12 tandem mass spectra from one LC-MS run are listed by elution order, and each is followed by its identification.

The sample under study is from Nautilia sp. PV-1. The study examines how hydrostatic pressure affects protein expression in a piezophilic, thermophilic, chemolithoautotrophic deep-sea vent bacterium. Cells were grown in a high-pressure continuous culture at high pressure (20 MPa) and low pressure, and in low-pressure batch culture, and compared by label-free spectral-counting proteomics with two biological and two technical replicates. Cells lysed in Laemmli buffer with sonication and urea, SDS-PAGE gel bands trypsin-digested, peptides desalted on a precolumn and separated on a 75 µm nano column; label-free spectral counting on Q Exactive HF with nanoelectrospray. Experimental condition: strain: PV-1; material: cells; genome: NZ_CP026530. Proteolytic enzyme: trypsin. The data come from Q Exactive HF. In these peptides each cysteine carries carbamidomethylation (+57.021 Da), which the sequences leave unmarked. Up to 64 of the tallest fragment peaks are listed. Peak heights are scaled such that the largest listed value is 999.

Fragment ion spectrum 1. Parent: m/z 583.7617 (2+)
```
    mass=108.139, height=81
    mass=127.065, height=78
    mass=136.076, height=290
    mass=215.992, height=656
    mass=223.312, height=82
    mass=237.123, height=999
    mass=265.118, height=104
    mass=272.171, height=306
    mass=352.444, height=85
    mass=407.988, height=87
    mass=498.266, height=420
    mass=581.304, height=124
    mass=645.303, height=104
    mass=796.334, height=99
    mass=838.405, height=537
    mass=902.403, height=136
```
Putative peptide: TYEQM(+15.99)PEPR [firm, 99%]
Peak labels: 237.123 a2, 838.405 y7-64, 498.266 y4, 272.171 y2, 136.076 imm. Y, 902.403 y7, 581.304 y5-64, 265.118 b2, 645.303 y5

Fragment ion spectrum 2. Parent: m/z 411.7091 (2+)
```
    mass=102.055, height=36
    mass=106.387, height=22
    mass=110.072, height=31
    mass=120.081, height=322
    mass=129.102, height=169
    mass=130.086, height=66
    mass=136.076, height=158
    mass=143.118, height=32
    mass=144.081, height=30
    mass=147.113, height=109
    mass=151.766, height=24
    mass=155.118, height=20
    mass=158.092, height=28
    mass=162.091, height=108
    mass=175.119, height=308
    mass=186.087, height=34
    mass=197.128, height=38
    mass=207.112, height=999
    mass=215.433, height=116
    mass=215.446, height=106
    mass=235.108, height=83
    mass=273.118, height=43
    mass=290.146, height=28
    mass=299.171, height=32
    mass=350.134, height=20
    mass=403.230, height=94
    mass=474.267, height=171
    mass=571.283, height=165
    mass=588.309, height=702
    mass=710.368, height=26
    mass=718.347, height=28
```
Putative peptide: SFNALDR [firm, 99%]
Peak labels: 207.112 a2, 588.309 y5, 120.081 imm. F, 175.119 y1, 474.267 y4, 571.283 y5-17, 403.230 y3, 235.108 b2, 273.118 y2-17, 186.087 int NA, 299.171 int NAL, 718.347 y6-17, 158.092 y1-17, 290.146 y2

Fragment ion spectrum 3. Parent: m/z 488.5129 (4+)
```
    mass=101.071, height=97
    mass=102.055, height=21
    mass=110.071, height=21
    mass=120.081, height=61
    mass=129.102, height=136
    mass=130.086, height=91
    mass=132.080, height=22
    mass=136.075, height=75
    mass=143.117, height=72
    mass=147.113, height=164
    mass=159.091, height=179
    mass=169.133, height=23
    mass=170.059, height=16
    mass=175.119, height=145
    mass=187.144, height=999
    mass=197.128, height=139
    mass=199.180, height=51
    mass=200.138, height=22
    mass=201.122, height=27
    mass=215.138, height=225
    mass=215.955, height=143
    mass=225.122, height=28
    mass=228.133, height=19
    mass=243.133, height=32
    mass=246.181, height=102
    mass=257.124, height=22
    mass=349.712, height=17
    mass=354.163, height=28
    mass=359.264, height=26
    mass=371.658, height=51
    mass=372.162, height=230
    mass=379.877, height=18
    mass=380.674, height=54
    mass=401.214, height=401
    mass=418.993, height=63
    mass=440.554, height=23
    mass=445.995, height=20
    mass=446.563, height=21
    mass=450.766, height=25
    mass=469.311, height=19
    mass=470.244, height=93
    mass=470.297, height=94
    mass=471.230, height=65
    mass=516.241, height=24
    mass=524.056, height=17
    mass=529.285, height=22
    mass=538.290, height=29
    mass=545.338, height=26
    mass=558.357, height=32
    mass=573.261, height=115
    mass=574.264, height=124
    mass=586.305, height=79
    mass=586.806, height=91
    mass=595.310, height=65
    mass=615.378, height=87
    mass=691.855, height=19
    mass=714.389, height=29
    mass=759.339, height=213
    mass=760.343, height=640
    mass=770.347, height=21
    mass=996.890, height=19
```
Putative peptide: EIELKHPVENM(+15.99)GAQLVK [firm, 99%]
Peak labels: 215.138 a2, 147.113 y1, 129.102 y1-18, 246.181 y2, 101.071 imm. Q, 470.297 y4-17, 130.086 y1-17, 586.806 b10-18(2+) isotope, 615.378 y6, 586.305 b10-18(2+), 595.310 b10(2+), 558.357 y5, 243.133 b2, 538.290 b9(2+), 354.163 b3-18, 225.122 b2-18, 359.264 y3, 257.124 int GAQ, 529.285 b9-18(2+), 110.071 imm. H, 102.055 a1, 469.311 y4-18
Further peaks fit a co-eluting peptide: TIWGDPER/2 at m/z 487.24, with 175.119 y1, 401.214 b3, 516.241 y4, 573.261 b5, 759.339 y6

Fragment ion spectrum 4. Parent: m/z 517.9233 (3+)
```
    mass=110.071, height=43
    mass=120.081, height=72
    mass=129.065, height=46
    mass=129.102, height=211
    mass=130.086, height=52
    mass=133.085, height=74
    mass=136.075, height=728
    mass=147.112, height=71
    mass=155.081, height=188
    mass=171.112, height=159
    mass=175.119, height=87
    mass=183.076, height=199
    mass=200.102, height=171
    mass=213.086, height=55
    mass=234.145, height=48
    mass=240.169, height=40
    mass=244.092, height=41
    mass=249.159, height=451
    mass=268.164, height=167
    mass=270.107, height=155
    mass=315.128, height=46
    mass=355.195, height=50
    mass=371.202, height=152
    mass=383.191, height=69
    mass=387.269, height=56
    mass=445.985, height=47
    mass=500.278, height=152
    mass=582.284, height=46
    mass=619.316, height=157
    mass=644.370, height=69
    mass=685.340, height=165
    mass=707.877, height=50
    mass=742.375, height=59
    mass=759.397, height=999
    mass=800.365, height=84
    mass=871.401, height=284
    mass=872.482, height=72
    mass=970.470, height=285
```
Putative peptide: AQDPGIVADWQHSK [firm, 99%]
Peak labels: 970.470 y8, 871.401 y7, 129.102 y1-18, 183.076 b2-17, 200.102 b2, 268.164 int PGI, 685.340 y5, 619.316 y11(2+), 270.107 int DPG, 371.202 y3, 800.365 y6, 147.112 y1, 383.191 int DPGI, 130.086 y1-17, 234.145 y2, 315.128 b3, 582.284 b6, 110.071 imm. H

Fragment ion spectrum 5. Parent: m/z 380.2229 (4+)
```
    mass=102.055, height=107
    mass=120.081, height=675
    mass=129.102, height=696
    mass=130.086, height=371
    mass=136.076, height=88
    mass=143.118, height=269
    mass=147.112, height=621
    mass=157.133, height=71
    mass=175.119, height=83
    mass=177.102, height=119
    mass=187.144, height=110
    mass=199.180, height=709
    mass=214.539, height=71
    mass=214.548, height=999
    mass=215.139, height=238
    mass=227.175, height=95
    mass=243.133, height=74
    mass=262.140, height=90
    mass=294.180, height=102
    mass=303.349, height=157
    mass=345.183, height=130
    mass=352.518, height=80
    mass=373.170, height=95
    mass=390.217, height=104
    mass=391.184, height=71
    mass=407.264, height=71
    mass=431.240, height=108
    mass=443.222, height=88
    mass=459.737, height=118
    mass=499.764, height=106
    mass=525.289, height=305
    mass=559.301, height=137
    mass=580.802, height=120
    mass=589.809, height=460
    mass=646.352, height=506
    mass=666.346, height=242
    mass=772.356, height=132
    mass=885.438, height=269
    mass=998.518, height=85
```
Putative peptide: IILENKREDLFK [firm, 99%]
Peak labels: 199.180 a2, 129.102 y1-18, 120.081 imm. F, 147.112 y1, 646.352 y10(2+), 589.809 y9(2+), 130.086 y1-17, 525.289 y8(2+), 215.139 int LE-28, 580.802 y9-18(2+), 431.240 y10(3+), 102.055 imm. E, 294.180 y2, 227.175 b2, 243.133 int LE, 407.264 y3

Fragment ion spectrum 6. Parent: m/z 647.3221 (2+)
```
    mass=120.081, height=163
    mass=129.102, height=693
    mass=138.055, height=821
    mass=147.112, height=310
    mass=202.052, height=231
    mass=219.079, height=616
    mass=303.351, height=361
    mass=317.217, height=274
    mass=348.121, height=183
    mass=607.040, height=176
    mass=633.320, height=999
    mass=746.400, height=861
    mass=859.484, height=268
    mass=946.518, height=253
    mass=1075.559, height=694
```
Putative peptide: AM(+15.99)ESLLGGSDGIK [firm, 99%]
Peak labels: 633.320 y7, 746.400 y8, 1075.559 y11, 129.102 y1-18, 219.079 b2, 147.112 y1, 317.217 y3, 859.484 y9, 946.518 y10, 348.121 b3

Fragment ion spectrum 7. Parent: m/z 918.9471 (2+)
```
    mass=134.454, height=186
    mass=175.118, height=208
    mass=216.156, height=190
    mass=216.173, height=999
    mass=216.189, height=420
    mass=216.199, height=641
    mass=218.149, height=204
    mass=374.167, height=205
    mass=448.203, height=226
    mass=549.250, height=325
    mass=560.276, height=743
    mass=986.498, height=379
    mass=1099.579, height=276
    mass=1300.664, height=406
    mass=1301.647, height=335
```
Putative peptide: ASNTYSNLQNAIAANER [good, 90%]
Peak labels: 560.276 y5, 1300.664 y12, 986.498 y9, 1099.579 y10, 175.118 y1, 374.167 b4

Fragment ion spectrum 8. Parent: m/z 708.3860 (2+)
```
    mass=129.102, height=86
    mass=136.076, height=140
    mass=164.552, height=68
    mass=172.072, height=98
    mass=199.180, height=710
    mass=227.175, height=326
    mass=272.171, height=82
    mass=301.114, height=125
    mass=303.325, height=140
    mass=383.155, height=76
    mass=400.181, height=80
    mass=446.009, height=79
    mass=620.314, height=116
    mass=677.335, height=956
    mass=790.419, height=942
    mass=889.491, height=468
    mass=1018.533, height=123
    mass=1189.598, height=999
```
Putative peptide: IIGNEVIGYANPR [firm, 99%]
Peak labels: 1189.598 y11, 677.335 y6, 790.419 y7, 199.180 a2, 889.491 y8, 227.175 b2, 136.076 imm. Y, 301.114 int GNE, 1018.533 y9, 620.314 y5, 172.072 int GN, 272.171 y2, 400.181 int GNEV

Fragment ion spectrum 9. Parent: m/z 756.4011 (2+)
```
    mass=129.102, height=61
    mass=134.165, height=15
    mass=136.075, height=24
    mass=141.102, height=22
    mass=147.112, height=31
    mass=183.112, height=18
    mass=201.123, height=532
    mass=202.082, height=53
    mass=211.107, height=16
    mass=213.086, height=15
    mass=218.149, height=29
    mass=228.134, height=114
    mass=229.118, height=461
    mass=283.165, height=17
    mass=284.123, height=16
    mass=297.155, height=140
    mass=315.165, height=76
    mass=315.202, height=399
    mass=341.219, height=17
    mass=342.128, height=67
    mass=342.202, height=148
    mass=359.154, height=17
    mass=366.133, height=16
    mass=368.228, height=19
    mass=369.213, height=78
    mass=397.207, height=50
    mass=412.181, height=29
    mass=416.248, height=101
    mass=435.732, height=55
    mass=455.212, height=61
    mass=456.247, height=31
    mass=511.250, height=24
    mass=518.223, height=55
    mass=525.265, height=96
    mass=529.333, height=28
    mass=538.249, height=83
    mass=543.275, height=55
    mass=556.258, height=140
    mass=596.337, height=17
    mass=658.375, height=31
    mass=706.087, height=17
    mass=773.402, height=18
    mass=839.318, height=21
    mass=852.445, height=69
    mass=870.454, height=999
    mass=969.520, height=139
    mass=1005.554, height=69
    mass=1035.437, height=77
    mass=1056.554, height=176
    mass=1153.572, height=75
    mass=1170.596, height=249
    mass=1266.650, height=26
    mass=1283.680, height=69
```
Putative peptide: DIINSVPDELTPAK [firm, 99%]
Peak labels: 870.454 y8, 201.123 a2, 229.118 b2, 315.202 y3, 1170.596 y11, 1056.554 y10, 342.202 b3, 556.258 int PDELT, 297.155 int INS-18, 969.520 y9, 228.134 int IN, 416.248 y4, 525.265 b5-18, 315.165 int INS, 1153.572 y11-17, 1283.680 y12, 852.445 y8-18, 342.128 int PDE, 455.212 int PDEL, 129.102 y1-18, 543.275 b5, 435.732 y8(2+), 202.082 int NS, 147.112 y1, 456.247 b4, 658.375 y6, 218.149 y2, 529.333 y5, 1266.650 y12-17, 773.402 y7, 341.219 int IIN, 211.107 b2-18, 213.086 int PD

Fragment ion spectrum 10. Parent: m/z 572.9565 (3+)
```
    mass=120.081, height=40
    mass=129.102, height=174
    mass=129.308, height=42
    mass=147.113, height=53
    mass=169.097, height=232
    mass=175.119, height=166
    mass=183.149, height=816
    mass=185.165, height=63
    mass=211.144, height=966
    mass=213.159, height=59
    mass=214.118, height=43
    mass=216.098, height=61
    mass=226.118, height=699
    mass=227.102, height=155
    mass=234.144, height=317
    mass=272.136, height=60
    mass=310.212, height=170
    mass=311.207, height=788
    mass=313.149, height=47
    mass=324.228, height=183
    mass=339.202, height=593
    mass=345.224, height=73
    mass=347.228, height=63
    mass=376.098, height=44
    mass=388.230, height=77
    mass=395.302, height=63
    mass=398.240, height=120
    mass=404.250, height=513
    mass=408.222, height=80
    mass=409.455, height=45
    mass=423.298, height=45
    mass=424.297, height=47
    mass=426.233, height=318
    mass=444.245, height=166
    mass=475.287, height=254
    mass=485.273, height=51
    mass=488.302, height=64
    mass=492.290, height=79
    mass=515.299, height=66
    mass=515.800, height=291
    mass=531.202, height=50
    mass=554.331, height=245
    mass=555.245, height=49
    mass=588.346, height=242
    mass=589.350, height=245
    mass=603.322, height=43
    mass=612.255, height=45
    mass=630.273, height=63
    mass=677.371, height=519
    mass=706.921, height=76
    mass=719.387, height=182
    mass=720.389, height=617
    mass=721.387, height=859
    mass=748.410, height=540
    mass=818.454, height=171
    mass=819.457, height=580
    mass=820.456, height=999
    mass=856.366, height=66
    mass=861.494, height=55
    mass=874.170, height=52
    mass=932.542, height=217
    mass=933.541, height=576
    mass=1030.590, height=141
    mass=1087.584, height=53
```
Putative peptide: VNTDEAPEIAGQFGIR [good, 90%]
Peak labels: 748.410 y7, 677.371 y6, 175.119 y1, 492.290 y4, 345.224 y3, 856.366 b8, 630.273 b6, 861.494 y8, 1087.584 y10, 612.255 b6-18, 214.118 b2, 603.322 y5-17, 120.081 imm. F

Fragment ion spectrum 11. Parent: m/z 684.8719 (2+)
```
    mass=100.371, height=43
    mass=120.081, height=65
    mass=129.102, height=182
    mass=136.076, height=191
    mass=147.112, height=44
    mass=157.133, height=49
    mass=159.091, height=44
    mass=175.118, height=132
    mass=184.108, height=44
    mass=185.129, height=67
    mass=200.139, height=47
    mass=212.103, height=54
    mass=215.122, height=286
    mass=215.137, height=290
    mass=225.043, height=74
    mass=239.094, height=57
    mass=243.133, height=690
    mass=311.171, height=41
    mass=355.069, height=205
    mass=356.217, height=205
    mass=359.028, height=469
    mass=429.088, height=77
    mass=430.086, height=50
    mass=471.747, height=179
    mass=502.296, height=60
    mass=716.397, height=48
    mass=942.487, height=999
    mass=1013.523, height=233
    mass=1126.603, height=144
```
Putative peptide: LELAPEVDVEVR [firm, 99%]
Peak labels: 942.487 y8, 243.133 b2, 215.137 a2, 1013.523 y9, 356.217 b3, 471.747 y8(2+), 1126.603 y10, 175.118 y1, 185.129 int LA, 502.296 y4, 157.133 int LA-28, 716.397 y6

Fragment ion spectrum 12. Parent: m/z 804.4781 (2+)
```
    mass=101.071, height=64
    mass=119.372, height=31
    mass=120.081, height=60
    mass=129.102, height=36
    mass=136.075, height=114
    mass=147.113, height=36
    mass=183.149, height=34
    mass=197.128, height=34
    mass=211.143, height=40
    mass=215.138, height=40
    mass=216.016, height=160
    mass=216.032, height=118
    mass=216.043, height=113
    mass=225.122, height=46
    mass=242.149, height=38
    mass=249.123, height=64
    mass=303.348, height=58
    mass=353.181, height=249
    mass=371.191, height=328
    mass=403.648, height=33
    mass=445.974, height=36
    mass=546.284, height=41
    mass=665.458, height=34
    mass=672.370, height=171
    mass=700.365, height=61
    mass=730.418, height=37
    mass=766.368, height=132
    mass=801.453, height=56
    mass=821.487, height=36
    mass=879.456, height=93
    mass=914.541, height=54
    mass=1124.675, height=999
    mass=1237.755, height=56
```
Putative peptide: ELQIPIIALSQLNR [good, 90%]
Peak labels: 1124.675 y10, 371.191 b3, 353.181 b3-18, 101.071 imm. Q, 1237.755 y11, 801.453 y7, 914.541 y8, 225.122 b2-18, 215.138 a2, 211.143 int IP, 242.149 int LQ, 730.418 y6, 183.149 int IP-28